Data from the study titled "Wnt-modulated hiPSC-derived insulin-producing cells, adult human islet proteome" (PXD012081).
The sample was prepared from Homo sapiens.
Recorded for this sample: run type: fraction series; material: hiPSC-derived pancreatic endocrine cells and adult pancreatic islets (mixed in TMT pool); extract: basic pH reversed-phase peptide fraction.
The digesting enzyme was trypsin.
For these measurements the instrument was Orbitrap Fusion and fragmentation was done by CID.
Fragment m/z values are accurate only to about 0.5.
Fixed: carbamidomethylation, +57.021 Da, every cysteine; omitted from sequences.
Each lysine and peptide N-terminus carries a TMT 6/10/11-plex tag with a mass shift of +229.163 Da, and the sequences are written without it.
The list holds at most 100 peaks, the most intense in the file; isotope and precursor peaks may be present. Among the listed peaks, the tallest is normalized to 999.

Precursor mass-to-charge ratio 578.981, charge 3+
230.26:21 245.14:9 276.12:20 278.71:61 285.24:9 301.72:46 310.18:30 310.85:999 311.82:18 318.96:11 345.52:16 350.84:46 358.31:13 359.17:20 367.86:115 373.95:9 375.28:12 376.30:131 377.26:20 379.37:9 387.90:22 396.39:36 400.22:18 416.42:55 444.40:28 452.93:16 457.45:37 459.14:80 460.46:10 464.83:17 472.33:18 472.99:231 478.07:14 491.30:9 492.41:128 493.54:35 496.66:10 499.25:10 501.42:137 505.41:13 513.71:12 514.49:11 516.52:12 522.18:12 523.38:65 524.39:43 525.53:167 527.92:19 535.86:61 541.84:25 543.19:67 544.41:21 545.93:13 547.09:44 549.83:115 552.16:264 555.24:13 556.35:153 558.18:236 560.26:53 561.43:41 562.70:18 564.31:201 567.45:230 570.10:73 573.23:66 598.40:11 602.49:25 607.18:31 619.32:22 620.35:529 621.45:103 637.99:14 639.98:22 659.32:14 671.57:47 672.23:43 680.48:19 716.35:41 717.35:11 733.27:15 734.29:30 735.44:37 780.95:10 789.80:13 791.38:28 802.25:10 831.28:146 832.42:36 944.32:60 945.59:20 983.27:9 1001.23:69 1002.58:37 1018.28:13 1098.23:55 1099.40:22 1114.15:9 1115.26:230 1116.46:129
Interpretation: QVVCDLGNPM(+15.99)K, probability 0.99
Formula: C68[13C]8H129N17[15N]2O22S2
Monoisotopic mass: 1733.9210 Da
Explained intensity: 50%
Bonds covered: 8 of 10
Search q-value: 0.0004
Fragment assignments:
y3^2: 310.85
y4^2: 367.86
y1: 376.30
y1 iso1: 377.26
y5^2: 396.39
b5^2: 416.42
b2: 457.45
b6^2: 472.99
b7-H2O^2: 492.41
b7^2 or y7-H2O^2: 501.42
y2: 523.38
b3: 556.35
b8^2: 558.18
y3: 620.35
y3 iso1: 621.45
y9^2: 639.98
y4: 734.29
y5: 791.38
b5: 831.28
b5 iso1: 832.42